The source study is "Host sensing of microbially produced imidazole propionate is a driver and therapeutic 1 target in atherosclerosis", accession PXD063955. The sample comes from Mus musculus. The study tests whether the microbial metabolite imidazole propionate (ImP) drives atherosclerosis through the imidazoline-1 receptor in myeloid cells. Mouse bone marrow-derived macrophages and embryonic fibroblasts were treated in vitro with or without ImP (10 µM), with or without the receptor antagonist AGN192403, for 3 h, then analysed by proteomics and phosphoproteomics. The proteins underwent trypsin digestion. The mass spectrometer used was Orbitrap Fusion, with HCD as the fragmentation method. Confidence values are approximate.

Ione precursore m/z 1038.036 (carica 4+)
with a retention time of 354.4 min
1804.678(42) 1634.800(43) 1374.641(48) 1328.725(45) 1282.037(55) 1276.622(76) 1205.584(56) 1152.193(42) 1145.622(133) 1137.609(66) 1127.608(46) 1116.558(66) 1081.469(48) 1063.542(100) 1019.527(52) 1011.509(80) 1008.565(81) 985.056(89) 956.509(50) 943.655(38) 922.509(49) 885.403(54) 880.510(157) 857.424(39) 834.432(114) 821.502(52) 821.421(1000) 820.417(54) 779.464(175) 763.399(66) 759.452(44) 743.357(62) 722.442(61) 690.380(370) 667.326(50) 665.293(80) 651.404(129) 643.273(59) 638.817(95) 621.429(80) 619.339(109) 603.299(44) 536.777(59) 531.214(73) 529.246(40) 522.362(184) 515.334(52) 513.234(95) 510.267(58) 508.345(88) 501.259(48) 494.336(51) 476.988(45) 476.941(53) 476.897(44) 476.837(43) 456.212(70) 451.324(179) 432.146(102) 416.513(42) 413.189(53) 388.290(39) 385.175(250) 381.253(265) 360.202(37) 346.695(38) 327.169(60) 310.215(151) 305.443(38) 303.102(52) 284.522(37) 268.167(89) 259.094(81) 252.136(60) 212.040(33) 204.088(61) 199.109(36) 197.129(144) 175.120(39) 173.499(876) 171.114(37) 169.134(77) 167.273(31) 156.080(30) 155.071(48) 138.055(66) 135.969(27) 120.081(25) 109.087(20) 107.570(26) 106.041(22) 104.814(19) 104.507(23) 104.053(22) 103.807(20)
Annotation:
451.32,y1 +K(tmtpro)
522.36,y2 +A
651.40,y3 +E
722.44,y4 +A
779.46,y5 +G
880.51,y6 +T
1008.57,y7 +Q
1137.61,y8 +E
1011.51,y16++
619.34,b3 +(tmtpro)-NEA
690.38,b4 +A
821.42,b5 +M
1019.53,b7 +PT
1205.58,b9 +AD
1276.62,b10 +A
1634.80,b14
268.17,int(IPG)
310.22,int(LPV)
381.25,int(PVIA)
385.18,int(PTAD)
456.21,int(PTADA)
494.34,int(PVIAI)
513.23,int(PTADAG)
104.05,immonium M
Possible sequences:
1. (tmtpro)-NEAAMPTADAGSTLPVIAIPGIMEDELEQTGAEAK(tmtpro) [strong, 90%]
Chemical formula: C166[13C]14H296N40[15N]4O62S2
Monoisotopic mass: 4148.1154 Da
Bonds covered: 16 of 34
Protein's organism: Mus musculus
Observed mass: 4148.115 Da
Order not fixed by the main ion series: N1-A3, P6-T7, A8-D9, G11-L14, P15-I19, P20-L27
Probably mixed in: (tmtpro)-TGQGDAPLTPPTPVDLDLDWVLGK(tmtpro) (3+, m/z 1038.57): y2 508.35, y3 621.43, b5 763.40, b6 834.43, b9 1145.62